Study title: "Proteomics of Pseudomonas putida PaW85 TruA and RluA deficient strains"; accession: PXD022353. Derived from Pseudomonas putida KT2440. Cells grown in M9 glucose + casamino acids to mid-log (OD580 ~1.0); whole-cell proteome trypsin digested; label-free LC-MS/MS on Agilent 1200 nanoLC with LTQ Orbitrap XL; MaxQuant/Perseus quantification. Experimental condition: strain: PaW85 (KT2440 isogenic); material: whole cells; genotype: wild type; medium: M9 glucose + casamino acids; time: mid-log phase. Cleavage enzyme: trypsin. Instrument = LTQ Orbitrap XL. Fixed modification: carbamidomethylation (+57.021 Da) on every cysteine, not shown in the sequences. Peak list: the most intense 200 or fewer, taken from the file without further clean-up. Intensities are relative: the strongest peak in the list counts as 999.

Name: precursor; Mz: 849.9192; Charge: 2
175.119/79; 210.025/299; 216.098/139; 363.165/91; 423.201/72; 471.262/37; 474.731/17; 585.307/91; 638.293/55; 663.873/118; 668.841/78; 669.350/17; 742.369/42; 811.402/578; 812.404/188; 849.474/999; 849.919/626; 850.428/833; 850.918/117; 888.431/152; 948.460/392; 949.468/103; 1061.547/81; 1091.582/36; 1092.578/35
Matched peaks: 175.119 y1 +R; 471.262 y4 +PQA; 585.307 y5 +N; 811.402 y7 +PE; 948.460 y8 +H; 474.731 y8++; 1061.547 y9 +I; 668.841 y11++ +FQ; 742.369 y12++ +F; 216.098 b2 +SQ; 363.165 b3 +F; 638.293 b5 +FQ; 888.431 b7 +IH; 849.919 parent++; 423.201 int. QFF; 812.404 y7 isotope; 850.428 parent++ isotope; 949.468 y8 isotope
Possible peptides:
1) SQFFQIHPENPQAR: 0.99
Mods: none
Calculated monoisotopic mass: 1697.8274 Da
Precursor error: -2.1 ppm
Intensity explained: 69%
Bond coverage: 8 of 13
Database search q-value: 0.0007
Protein: Maturation enzyme (yciO, Q88EG5)
Residues: 14-27
Species: Pseudomonas putida